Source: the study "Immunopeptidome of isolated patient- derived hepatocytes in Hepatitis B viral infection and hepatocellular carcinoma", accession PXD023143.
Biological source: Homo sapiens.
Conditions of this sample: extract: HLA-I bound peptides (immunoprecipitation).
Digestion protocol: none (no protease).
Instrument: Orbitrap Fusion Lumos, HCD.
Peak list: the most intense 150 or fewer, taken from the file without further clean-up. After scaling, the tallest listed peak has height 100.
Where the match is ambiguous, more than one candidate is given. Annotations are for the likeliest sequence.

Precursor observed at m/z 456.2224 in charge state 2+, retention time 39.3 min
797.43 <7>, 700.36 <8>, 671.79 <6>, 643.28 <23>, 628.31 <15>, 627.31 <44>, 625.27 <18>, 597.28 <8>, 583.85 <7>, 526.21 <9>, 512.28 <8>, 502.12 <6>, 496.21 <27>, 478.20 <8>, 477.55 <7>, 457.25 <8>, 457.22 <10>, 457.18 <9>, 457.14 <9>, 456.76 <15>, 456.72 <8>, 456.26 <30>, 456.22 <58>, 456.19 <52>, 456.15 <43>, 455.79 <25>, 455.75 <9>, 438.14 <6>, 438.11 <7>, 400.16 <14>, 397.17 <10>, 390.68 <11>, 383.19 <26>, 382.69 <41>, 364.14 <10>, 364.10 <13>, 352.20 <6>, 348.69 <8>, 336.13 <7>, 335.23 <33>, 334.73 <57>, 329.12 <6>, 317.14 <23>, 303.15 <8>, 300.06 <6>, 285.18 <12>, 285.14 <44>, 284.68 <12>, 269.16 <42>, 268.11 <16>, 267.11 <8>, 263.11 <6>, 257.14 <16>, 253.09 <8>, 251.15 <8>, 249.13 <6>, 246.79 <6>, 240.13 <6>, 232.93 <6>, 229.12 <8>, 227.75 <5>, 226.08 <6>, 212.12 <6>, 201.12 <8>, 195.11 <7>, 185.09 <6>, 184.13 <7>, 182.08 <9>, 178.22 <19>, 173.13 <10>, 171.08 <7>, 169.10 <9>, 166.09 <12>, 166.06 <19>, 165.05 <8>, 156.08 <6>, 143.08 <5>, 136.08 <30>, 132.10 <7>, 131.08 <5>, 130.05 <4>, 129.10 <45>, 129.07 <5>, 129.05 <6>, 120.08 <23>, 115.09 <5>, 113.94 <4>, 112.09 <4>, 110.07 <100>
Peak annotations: 132.10 [y1 +I], 269.16 [y2 +H], 512.28 [y5 +GSV], 627.31 [y6 +D], 382.69 [y7^2 +H], 285.14 [b2 +FH], 400.16 [b3 +D], 643.28 [b6 +GSV], 390.68 [b7^2 +H], 251.15 [y2-H2O], 526.21 [b5-H2O], 625.27 [b6-H2O], 257.14 [a2], 456.22 [parent^2], 253.09 [HD internal], 110.07 [imm(H)], 120.08 [imm(F)], 383.19 [y7^2 isotope], 456.72 [parent^2 isotope], 628.31 [y6 isotope]
Likeliest peptide: FHDGSVHI
Estimated probability: 99%
Could also be: none in contention
Mass error: +0.6 ppm; Matched intensity: 38%; Cleavages seen: 5 of 7; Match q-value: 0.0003; Organism: Homo sapiens; Observed mass: 910.430 Da; Stretches of unproven order: G4-V6